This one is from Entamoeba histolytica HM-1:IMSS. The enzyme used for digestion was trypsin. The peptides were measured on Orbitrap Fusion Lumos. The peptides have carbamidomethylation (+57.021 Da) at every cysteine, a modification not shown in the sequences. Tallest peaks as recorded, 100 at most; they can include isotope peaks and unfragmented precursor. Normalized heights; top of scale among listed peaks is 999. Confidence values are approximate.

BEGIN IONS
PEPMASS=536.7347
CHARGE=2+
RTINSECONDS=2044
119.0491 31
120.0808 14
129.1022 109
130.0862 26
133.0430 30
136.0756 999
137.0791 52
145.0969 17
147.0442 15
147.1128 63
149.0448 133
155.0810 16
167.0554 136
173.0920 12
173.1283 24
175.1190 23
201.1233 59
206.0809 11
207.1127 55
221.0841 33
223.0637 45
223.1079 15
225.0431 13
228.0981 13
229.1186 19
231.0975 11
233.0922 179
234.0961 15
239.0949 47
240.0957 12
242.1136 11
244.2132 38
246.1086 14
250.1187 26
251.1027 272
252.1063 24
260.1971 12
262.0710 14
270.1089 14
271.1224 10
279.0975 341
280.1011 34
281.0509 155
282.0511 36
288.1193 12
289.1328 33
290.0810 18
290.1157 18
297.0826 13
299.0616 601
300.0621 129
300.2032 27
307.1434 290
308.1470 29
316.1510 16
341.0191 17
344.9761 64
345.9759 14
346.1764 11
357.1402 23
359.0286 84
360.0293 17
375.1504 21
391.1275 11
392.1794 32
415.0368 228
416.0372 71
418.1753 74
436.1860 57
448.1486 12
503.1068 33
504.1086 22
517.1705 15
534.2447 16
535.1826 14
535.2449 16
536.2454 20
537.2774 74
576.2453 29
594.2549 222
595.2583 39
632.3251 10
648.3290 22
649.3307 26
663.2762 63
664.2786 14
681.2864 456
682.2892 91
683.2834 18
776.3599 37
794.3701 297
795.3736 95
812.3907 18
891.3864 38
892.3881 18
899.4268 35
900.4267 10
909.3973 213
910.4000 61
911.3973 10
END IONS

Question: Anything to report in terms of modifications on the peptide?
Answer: No, none.

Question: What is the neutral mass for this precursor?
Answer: By the relation M = (m/z − 1.00728) × 2, M is 1071.455 Da.

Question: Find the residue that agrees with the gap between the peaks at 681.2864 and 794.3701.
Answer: With a residue mass of 113.0841, leucine or isoleucine (L/I) matches the gap of 113.0837.

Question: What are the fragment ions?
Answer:
ion	m/z
y1-H2O	129.1022
y1-NH3	130.0862
immonium C(cam)	133.0430
immonium Y	136.0756
immonium Y 13C	137.0791
y1	147.1128
int LS-CO	173.1283
int LS	201.1233
int SGT-H2O	228.0981
int DL	229.1186
int TE	231.0975
int SGT	246.1086
a2	251.1027
a2 13C	252.1063
int GTE-H2O	270.1089
b2	279.0975
b2 13C	280.1011
int GTE	288.1193
y2-H2O	289.1328
int EC	290.0810
y2-NH3	290.1157
y2	307.1434
y2 13C	308.1470
int DLS	316.1510
int SGTE	375.1504
int TEC	391.1275
b3	392.1794
y3-H2O	418.1753
y3	436.1860
int GTEC	448.1486
y5-H2O	576.2453
y5	594.2549
y5 13C	595.2583
y6-H2O	663.2762
y6-H2O 13C	664.2786
y6	681.2864
y6 13C	682.2892
y7-H2O	776.3599
y7	794.3701
y7 13C	795.3736
y8-H2O	891.3864
y8-H2O 13C	892.3881
y8	909.3973
y8 13C	910.4000
y8 13C2	911.3973

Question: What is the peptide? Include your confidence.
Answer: YDLSGTECK
Confidence: confident

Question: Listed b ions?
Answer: b2 and b3.

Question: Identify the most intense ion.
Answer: The m/z 136.0756 peak is immonium Y, meaning the immonium ion of tyrosine.